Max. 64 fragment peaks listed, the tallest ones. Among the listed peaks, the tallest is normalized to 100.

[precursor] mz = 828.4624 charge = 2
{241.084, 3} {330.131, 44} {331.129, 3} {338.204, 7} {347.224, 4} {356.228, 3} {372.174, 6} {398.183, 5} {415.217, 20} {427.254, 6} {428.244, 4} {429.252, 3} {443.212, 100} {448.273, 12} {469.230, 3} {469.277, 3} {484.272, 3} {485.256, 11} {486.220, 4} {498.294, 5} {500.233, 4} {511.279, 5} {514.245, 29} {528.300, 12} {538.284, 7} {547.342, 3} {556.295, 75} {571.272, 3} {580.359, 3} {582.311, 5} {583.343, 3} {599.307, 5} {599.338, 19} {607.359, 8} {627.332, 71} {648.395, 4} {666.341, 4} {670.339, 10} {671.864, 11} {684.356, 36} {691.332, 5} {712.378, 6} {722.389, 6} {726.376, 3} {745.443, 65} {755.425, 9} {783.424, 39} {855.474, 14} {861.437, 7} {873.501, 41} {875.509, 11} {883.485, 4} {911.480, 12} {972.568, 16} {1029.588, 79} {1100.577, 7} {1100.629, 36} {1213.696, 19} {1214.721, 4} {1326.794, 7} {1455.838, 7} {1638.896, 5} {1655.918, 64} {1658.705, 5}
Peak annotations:
347.22: y3
448.27: y4
547.34: y5
648.40: y6
745.44: y7
873.50: y8
972.57: y9
1029.59: y10
1100.63: y11
607.36: y12(2+)
1326.79: y13
1455.84: y14
330.13: b3
443.21: b4
556.30: b5
627.33: b6
684.36: b7
783.42: b8
911.48: b9
428.24: y8-H2O(2+)
538.28: b5-H2O
666.34: b7-H2O
415.22: a4
528.30: a5
599.34: a6
755.43: a8
883.49: a9
1655.92: p
372.17: internal-EEI
427.25: internal-EILA
485.26: internal-EEIL
Peptide: AEEILAGVQPTVTSIK (confident)
Theoretical neutral mass: 1654.9142 Da | Error: -2.4 ppm | Protein's organism: Akkermansia muciniphila | Residues whose order the peaks leave open: A1-E2, S14-K16

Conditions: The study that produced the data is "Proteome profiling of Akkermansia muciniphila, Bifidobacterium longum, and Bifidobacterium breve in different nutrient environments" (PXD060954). Biological source: Akkermansia muciniphila ATCC BAA-835. Sample details: strain: ATCC BAA-835; treatment: monoculture; medium: BHI base medium; material: cell pellet; time: 24 h. The proteins underwent trypsin digestion. Instrument of acquisition: timsTOF Pro.